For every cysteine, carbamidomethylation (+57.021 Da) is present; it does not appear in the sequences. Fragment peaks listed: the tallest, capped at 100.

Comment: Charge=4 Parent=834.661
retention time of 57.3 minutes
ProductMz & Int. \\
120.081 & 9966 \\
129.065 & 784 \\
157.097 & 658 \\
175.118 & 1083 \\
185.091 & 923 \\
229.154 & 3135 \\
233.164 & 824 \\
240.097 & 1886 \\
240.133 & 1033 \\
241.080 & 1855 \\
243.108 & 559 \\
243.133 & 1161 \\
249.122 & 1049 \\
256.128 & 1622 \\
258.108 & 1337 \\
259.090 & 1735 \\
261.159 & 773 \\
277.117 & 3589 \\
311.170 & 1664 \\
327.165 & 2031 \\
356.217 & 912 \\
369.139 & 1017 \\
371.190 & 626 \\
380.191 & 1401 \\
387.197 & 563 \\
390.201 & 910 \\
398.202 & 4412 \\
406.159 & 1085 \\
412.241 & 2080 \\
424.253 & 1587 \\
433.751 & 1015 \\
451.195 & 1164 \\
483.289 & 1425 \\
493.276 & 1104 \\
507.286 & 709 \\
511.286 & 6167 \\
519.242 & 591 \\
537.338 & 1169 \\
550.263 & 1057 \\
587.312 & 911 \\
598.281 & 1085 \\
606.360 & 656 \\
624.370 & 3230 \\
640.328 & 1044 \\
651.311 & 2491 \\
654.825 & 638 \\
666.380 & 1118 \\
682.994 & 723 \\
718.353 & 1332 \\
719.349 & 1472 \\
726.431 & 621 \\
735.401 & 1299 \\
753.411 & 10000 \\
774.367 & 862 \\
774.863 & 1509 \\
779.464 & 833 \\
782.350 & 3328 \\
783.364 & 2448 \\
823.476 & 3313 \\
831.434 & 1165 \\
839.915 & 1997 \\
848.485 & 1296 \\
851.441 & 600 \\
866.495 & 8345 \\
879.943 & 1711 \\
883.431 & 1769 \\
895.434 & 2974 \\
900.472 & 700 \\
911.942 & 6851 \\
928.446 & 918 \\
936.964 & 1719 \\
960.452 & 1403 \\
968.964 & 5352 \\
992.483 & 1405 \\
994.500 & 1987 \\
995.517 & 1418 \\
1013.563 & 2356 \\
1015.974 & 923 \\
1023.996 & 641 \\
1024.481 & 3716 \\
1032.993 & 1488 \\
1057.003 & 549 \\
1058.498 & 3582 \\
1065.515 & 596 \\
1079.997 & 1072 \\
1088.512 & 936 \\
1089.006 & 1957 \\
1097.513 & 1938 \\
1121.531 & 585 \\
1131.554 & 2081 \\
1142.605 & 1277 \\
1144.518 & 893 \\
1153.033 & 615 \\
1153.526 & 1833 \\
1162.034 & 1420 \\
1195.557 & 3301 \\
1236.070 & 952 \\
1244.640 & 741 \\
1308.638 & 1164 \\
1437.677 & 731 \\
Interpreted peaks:
ion	m/z
y1 +R	175.118
y3 +M[Oxidation]E	451.195
y4 +V	550.263
y5 +T	651.311
y6 +M	782.350
y7 +L	895.434
y8 +Y	1058.498
y9 +H	1195.557
y9++	598.281
y10 +L	1308.638
y10++	654.825
y11 +E	1437.677
y11++	719.349
y13++ +LQ	839.915
y14++ +S	883.431
y15++ +G	911.942
y16++ +N	968.964
y17++ +Q	1032.993
y18++ +E	1097.513
y19++ +E	1162.034
b2 +SP	185.091
b3 +A	256.128
b4 +A	327.165
b5 +A	398.202
b6 +I	511.286
b7 +L	624.370
b8 +E	753.411
b9 +L	866.495
b10 +F	1013.563
b11 +E	1142.605
y3-CH4SO	387.197
y5-CH4SO	587.312
y6-CH4SO	718.353
y7-CH4SO	831.434
y8-CH4SO	994.500
y9-CH4SO	1131.554
y10-CH4SO	1244.640
y12-H2O++	774.367
y12-NH3++	774.863
y15-CH4SO++	879.943
y16-CH4SO++	936.964
y16-NH3++	960.452
y17-H2O++	1023.996
y17-NH3++	1024.481
y18-CH4SO++	1065.515
y18-H2O++	1088.512
y18-NH3++	1089.006
y19-H2O++	1153.033
y19-NH3++	1153.526
b5-H2O	380.191
b6-H2O	493.276
b7-H2O	606.360
b8-H2O	735.401
b9-H2O	848.485
a2	157.097
a6	483.289
int. LF-CO	233.164
int. EQ-H2O	240.097
int. PAA	240.133
int. EE-H2O	241.080
int. QN	243.108
int. LE	243.133
int. FE-CO	249.122
int. EQ	258.108
int. EE	259.090
int. LF	261.159
int. FE	277.117
int. PAAA	311.170
int. ILE	356.217
int. LQE	371.190
int. ELF	390.201
int. FEE	406.159
int. PAAAI	424.253
int. ELFE	519.242
int. PAAAIL	537.338
imm. F	120.081
Shortlist: {"SPAAAILELFEEQNGSLQELHYLMTVM[Oxidation]ER": "confident, 99%"}
Modifications: oxidation on M27 | Elemental formula: C146H231N37O48S2 | Calculated mass: 3334.6214 Da | Share of listed intensity explained: 84% | Bond coverage: 25 of 28 | Order not fixed by the main ion series: S1-P2, L17-Q18, M27-E28

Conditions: Organism: Homo sapiens. Proteolysis was carried out with trypsin. Dissociation method: HCD.